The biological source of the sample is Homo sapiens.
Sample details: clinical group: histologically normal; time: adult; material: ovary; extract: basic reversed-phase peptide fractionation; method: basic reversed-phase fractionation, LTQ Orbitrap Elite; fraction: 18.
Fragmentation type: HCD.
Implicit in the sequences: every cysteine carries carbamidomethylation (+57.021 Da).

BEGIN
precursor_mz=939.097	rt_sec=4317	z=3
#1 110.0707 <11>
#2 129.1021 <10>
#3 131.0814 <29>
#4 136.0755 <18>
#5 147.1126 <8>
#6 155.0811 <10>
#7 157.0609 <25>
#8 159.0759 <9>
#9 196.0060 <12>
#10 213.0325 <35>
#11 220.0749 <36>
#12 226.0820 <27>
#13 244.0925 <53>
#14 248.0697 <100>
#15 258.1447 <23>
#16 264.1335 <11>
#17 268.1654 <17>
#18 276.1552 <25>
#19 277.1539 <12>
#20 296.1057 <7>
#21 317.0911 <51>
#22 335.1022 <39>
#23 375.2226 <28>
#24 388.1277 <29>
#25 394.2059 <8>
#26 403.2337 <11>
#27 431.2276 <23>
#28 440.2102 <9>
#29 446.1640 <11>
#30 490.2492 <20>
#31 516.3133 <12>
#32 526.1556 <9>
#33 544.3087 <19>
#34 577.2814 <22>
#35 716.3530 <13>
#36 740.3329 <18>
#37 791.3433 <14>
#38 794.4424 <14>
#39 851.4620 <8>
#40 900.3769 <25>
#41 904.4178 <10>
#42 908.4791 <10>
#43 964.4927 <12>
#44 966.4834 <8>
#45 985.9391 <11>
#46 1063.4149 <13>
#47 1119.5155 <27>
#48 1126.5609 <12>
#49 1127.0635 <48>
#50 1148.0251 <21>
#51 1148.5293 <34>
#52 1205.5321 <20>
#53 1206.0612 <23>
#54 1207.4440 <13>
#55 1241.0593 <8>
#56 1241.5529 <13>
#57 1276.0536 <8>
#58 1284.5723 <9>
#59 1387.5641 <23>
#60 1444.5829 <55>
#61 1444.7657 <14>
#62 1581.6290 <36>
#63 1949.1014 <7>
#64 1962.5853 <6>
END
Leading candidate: SCSAN(deam)GPGLYLIHGPNLYCYSDVEK, fairly confident
Modified residues: deamidation on N5
Formula: C123H183N31O41S2
From protein: Hemopexin (HPX, P02790)
Location: 417-441
Species: Homo sapiens
Stretches of unproven order: S1-C2, A4-Y18, C19-Y20
Peak identities: 248.0697 b2+, 244.0925 int(AN(deam)G), 317.0911 b3-H2O+, 335.1022 b3+, 220.0749 a2+, 388.1277 b4-H2O+, 375.2226 y3+, 276.1552 y2+, 900.3769 y7+, 258.1447 y2-H2O+, 431.2276 int(PGLY), 577.2814 y5+, 490.2492 y4+, 544.3087 int(PGLYL), 136.0755 Imm-Y, 268.1654 int(PGL), 110.0707 Imm-H, 129.1021 y1-H2O+, 526.1556 int(CYSD), 147.1126 y1+